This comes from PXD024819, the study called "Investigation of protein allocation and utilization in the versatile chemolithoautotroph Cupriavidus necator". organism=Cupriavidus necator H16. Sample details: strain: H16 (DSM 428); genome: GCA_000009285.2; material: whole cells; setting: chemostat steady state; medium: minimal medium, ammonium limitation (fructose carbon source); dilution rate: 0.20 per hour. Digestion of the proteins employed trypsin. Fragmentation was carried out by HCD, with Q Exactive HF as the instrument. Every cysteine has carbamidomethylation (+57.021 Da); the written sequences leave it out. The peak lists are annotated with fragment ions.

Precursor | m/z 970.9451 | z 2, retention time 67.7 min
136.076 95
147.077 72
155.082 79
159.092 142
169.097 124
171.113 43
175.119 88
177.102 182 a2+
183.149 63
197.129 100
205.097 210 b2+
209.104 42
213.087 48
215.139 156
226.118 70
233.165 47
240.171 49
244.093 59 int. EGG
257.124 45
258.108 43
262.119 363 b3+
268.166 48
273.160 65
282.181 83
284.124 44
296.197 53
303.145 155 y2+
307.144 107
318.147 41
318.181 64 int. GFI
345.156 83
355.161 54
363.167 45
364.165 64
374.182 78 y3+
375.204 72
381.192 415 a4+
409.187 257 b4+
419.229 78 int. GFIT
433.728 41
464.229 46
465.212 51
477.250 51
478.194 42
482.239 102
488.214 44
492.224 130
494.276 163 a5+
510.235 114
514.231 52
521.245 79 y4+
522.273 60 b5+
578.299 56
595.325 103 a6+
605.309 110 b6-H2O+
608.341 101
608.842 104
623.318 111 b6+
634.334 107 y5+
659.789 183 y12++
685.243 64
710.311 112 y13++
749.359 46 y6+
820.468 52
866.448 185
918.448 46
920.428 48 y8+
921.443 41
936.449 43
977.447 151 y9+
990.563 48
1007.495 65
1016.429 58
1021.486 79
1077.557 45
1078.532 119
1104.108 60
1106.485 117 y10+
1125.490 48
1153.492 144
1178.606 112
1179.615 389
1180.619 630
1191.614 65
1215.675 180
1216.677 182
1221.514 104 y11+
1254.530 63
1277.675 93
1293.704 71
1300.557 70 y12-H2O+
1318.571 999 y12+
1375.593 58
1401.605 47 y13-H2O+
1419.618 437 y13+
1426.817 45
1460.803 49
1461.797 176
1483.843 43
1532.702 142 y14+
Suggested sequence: GFGFITPDEGGNDLFAHF (high)
Modifications: none
Chemical formula: C91H121N21O27
Share of listed intensity explained: 45%
Cleavages seen: 14 of 17
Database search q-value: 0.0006
Protein match: Cold shock-like protein CspA (H16_B2205, Q0JZ37)
Location: 14-31
Measured neutral mass: 1939.876 Da
Residues the ladder does not order: G1-F2, G11-N12, H17-F18